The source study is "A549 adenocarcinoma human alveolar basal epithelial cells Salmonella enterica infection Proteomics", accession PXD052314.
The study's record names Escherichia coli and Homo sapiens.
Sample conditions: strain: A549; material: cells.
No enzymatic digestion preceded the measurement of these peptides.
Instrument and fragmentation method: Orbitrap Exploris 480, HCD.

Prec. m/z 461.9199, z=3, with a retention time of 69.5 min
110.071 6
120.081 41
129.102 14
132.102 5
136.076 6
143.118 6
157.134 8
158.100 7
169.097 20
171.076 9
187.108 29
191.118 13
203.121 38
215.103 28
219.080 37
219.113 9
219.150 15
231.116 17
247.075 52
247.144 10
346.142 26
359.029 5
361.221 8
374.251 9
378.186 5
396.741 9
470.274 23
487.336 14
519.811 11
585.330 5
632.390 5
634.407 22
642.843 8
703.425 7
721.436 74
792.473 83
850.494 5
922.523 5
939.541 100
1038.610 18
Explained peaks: 374.251 y3 +RKA; 487.336 y4 +I; 634.407 y5 +F; 721.436 y6 +S; 361.221 y6++; 792.473 y7 +A; 396.741 y7++; 939.541 y8 +F; 470.274 y8++; 1038.610 y9 +V; 519.811 y9++; 585.330 y10++ +M; 642.843 y11++ +D; 215.103 b2 +VD; 346.142 b3 +M; 703.425 y6-H2O; 922.523 y8-NH3; 187.108 a2; 191.118 internal-FA-CO; 203.121 internal-MV-CO; 219.080 internal-DM-CO; 219.113 internal-FA; 219.150 internal-VF-CO; 231.116 internal-MV; 247.075 internal-DM; 247.144 internal-VF; 378.186 internal-MVF; 120.081 imm. F
ID: VDMVFASFIRKA
Reliability: 99%
Close rivals: none
Elemental formula: C64H102N16O16S; Monoisotopic mass: 1382.7380 Da; Error: -0.1 ppm; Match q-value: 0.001; Source protein: Pyruvate kinase PKM (PKM, P14618); Organism: Homo sapiens; Order not shown by the fragments: R10-A12